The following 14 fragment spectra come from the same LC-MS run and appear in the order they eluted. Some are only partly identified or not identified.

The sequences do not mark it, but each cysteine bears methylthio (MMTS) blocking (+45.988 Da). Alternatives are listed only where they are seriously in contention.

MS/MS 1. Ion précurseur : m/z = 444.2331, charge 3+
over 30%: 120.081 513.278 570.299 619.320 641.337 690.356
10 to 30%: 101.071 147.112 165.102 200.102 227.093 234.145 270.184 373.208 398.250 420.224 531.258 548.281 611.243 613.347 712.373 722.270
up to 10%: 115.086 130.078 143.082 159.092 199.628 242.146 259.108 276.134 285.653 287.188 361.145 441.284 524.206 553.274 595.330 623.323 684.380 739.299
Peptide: RLQDGAAAQWSK
Conf.: 99%
Competing matches: nothing close
Precursor error: -1.1 ppm
Identified fragments: y1 = 147.112; y2 = 234.145; y3 = 420.224; y4 = 548.281; y5 = 619.320; y6 = 690.356; y10^2+ = 531.258; b3 = 398.250; b3^2+ = 199.628; b4 = 513.278; b5 = 570.299; b5^2+ = 285.653; b6 = 641.337; b7 = 712.373; b5-17 = 553.274; b6-18 = 623.323; a7 = 684.380; AA-28 internal = 115.086; AA internal = 143.082; AQ internal = 200.102; imm Q = 101.071; imm W = 159.092

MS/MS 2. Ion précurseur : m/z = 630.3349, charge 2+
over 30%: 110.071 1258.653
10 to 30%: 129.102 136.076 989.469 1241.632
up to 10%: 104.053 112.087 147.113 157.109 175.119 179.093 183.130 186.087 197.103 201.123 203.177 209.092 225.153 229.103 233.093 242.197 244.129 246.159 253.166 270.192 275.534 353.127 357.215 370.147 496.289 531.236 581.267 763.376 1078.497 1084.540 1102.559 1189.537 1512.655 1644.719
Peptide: RLPEPVYNDR selected as M+1
Conf.: 70%
Competing matches: nothing close
Identified fragments: y1 = 175.119; y6 = 763.376; y8 = 989.469; y9 = 1102.559; b2 = 270.192; b4 = 496.289; b9 = 1084.540; y1-18 = 157.109; b2-17 = 253.166; a2 = 242.197; precursor = 1258.653; imm R-17 = 112.087; imm Y = 136.076

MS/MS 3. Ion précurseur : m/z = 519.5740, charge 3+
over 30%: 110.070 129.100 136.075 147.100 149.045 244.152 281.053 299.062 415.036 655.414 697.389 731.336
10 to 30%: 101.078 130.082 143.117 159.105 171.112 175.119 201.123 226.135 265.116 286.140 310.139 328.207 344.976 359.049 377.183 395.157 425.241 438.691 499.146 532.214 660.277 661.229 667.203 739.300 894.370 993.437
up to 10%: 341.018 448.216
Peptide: KDIGM[Oxidation]VYAQHCAR selected as M+3
Conf.: 80%
Competing matches: nothing close
Identified fragments: y1 = 175.119; y3 = 395.157; y4 = 532.214; y5 = 660.277; y7 = 894.370; y8 = 993.437; imm H = 110.070; imm Y = 136.075

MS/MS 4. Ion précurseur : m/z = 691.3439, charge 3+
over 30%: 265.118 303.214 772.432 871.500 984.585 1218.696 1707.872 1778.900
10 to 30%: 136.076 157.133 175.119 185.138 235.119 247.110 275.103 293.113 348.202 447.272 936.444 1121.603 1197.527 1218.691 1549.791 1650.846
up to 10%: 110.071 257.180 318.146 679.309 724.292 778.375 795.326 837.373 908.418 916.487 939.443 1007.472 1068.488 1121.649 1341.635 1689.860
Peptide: EYAGTSEDPHIVPSIGDKR selected as M+1
Conf.: 50%
Competing matches: EYAGTSEDPHLVPSIGDKR selected as M+1 (prob. 50%)
Identified fragments (top candidate): y1 = 175.119; y2 = 303.214; y7 = 772.432; y8 = 871.500; y9 = 984.585; y10 = 1121.649; y11 = 1218.696; y14 = 1549.791; y15 = 1650.846; y16 = 1707.872; y17 = 1778.900; b2 = 293.113; y16-18 = 1689.860; b2-18 = 275.103; a2 = 265.118; PH internal = 235.119; PHI internal = 348.202; PHIV internal = 447.272; imm H = 110.071; imm Y = 136.076

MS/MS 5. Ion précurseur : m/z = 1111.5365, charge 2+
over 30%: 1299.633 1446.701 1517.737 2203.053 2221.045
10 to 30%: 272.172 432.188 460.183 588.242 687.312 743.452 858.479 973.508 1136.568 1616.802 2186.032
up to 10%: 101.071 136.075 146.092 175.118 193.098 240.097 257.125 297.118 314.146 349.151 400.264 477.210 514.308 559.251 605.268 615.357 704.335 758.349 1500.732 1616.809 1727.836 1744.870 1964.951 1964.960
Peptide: QQGYQVAFYYDDKTNKPR selected as M+1
Conf.: 99%
Competing matches: nothing close
Identified fragments: y1 = 175.118; y2 = 272.172; y3 = 400.264; y4 = 514.308; y5 = 615.357; y6 = 743.452; y7 = 858.479; y8 = 973.508; y9 = 1136.568; y10 = 1299.633; y11 = 1446.701; y12 = 1517.737; y13 = 1616.809; y14 = 1744.870; y16 = 1964.951; b2 = 257.125; b3 = 314.146; b4 = 477.210; b5 = 605.268; b6 = 704.335; y14-17 = 1727.836; b2-17 = 240.097; b3-17 = 297.118; b4-17 = 460.183; b5-17 = 588.242; b6-17 = 687.312; b7-17 = 758.349; a1 = 101.071; QGY internal = 349.151; imm Y = 136.075

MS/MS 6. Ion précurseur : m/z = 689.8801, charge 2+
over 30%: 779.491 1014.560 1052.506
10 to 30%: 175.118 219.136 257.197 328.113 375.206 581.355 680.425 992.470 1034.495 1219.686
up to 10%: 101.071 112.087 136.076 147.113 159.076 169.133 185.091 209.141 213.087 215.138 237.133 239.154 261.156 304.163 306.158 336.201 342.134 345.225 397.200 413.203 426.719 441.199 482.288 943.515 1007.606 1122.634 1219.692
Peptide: ASPDDIVVVHGLR selected as M+1
Conf.: 99%
Competing matches: nothing close
Identified fragments: y1 = 175.118; y3 = 345.225; y4 = 482.288; y5 = 581.355; y6 = 680.425; y7 = 779.491; y9 = 1007.606; y10 = 1122.634; y11 = 1219.686; b2 = 159.076; PDD internal = 328.113; PDDI internal = 441.199; imm R-17 = 112.087

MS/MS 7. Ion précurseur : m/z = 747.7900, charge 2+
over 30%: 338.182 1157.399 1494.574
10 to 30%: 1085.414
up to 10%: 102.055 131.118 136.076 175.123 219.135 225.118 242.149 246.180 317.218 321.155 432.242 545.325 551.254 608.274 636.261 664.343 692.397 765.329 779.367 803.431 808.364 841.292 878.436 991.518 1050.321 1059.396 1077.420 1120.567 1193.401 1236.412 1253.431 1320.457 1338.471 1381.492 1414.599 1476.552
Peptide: IQWGEECQDYR and a sodium ion in place of a proton (+21.982 Da), position not fixed by the fragments
Conf.: 90%
Competing matches: nothing close
Identified fragments: y2 = 338.182; y9 = 1253.431; y10 = 1381.492; b2 = 242.149; b9 = 1157.399; b10 = 1320.457; y2-17 = 321.155; y6-18 = 841.292; y8-17 = 1050.321; y9-17 = 1236.412; precursor = 1494.574; imm E = 102.055; imm Y = 136.076

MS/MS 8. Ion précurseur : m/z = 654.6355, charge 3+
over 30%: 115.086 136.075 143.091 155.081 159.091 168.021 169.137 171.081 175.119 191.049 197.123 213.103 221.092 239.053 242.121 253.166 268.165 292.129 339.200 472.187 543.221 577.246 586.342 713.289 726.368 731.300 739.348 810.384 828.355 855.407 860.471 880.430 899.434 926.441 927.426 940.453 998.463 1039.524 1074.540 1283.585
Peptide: YGAVWTGDNAAEWDHLR selected as M+1
Conf.: 99%
Competing matches: nothing close
Identified fragments: y1 = 175.119; y5 = 726.368; y6 = 855.407; y7 = 926.441; y11 = 1283.585; y16^2+ = 899.434; b2 = 221.092; b3 = 292.129; b15-18^2+ = 828.355; imm Y = 136.075; imm W = 159.091

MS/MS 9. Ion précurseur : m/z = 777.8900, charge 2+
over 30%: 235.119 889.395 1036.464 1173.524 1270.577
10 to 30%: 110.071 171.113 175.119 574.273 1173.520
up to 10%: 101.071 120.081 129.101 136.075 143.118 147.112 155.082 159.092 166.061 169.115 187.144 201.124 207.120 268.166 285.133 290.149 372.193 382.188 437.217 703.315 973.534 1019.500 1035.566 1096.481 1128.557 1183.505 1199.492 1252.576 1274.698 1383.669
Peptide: VALPHFWEHFDR selected as M+1
Conf.: 99%
Competing matches: nothing close
Identified fragments: y1 = 175.119; y2 = 290.149; y3 = 437.217; y4 = 574.273; y5 = 703.315; y6 = 889.395; y7 = 1036.464; y8 = 1173.524; y9 = 1270.577; y10 = 1383.669; b2 = 171.113; y9-18 = 1252.576; a2 = 143.118; PH internal = 235.119; HF internal = 285.133; PHF internal = 382.188; imm H = 110.071; imm F = 120.081; imm W = 159.092

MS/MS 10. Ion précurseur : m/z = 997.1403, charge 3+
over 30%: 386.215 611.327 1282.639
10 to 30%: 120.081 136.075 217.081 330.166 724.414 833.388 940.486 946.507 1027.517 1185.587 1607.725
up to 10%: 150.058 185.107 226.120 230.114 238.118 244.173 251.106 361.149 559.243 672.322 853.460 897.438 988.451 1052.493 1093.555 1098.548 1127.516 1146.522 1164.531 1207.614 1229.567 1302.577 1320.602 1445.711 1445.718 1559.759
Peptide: SELFSSTNTGSAFVNYPSASSELPQPGGR selected as M+2
Conf.: 90%
Competing matches: nothing close
Identified fragments: y4 = 386.215; y6 = 611.327; y7 = 724.414; y8 = 853.460; y9 = 940.486; y10 = 1027.517; y11 = 1098.548; y12 = 1185.587; y13 = 1282.639; y14 = 1445.711; y15 = 1559.759; b2 = 217.081; b3 = 330.166; PQ internal = 226.120; imm F = 120.081; imm Y = 136.075

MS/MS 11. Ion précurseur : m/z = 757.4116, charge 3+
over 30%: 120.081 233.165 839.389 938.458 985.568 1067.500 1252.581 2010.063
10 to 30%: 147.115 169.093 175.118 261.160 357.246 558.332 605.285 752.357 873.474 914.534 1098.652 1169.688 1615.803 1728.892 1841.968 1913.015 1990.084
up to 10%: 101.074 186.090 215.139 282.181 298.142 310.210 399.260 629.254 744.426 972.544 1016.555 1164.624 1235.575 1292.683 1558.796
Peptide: unknown

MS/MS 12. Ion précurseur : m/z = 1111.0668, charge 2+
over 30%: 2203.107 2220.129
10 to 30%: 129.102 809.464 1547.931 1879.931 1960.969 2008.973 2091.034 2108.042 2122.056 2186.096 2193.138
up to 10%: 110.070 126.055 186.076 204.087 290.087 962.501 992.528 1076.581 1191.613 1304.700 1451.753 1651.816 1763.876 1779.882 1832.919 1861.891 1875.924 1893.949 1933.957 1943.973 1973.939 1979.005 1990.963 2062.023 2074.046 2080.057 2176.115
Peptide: ITAHSTDSTEAIAIGAVEASFK selected as M+2
Conf.: 60%
Competing matches: nothing close
Identified fragments: y10 = 992.528; y19 = 1933.957; y1-18 = 129.102; y18-17 = 1779.882; imm H = 110.070

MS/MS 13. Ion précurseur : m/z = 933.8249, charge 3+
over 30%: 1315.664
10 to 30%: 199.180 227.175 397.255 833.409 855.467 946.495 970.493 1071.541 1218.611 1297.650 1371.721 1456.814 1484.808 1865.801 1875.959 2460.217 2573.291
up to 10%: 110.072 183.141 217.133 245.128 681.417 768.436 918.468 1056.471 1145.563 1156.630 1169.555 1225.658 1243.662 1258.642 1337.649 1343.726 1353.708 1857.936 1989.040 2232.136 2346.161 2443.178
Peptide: LLINNNEIPLSQLPFTDSSGNIHIK, carrying a sodium ion in place of a proton (+21.982 Da) at an undetermined site
Conf.: 90%
Competing matches: nothing close
Identified fragments: y3 = 397.255; y7 = 768.436; y8 = 855.467; y9 = 970.493; y10 = 1071.541; y11 = 1218.611; y12 = 1315.664; y20 = 2232.136; y21 = 2346.161; y22 = 2460.217; y23 = 2573.291; b2 = 227.175; b7 = 833.409; b8 = 946.495; b10 = 1156.630; b11 = 1243.662; b12 = 1371.721; b13 = 1484.808; y12-18 = 1297.650; y22-17 = 2443.178; b11-18 = 1225.658; b12-18 = 1353.708; a2 = 199.180; a12 = 1343.726; a13 = 1456.814; PF-28 internal = 217.133; PF internal = 245.128; imm H = 110.072

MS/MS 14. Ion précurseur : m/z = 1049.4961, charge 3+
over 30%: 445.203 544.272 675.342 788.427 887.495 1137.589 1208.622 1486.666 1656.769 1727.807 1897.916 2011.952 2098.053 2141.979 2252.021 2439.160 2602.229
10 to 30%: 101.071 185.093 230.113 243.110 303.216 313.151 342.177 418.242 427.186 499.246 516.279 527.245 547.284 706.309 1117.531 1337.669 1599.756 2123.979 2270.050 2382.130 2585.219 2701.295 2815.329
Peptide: TTQNVYGLQEN[Deamidated]GIAGICEASYVIQEDRK
Conf.: 60%
Competing matches: TTQNVYGLQENGIAGICEASYVIQEDRK selected as M+1 (prob. 25%)
Identified fragments (top candidate): y2 = 303.216; y3 = 418.242; y4 = 547.284; y5 = 675.342; y6 = 788.427; y7 = 887.495; y9 = 1137.589; y10 = 1208.622; y11 = 1337.669; y12 = 1486.666; y13 = 1599.756; y14 = 1656.769; y15 = 1727.807; y17 = 1897.916; y19 = 2141.979; y20 = 2270.050; b4 = 445.203; b5 = 544.272; y19-18 = 2123.979; y20-18 = 2252.021; y23-18 = 2585.219; b2-18 = 185.093; b3-18 = 313.151; b5-17 = 527.245; a5 = 516.279; TQ internal = 230.113; QN internal = 243.110; QNV internal = 342.177; imm Q = 101.071

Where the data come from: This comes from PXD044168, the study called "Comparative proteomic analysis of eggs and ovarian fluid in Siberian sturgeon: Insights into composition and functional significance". Sample species: Acipenser baerii. Proteins were subjected to digestion with trypsin. Measurements were performed with Orbitrap Exploris 480 as the instrument.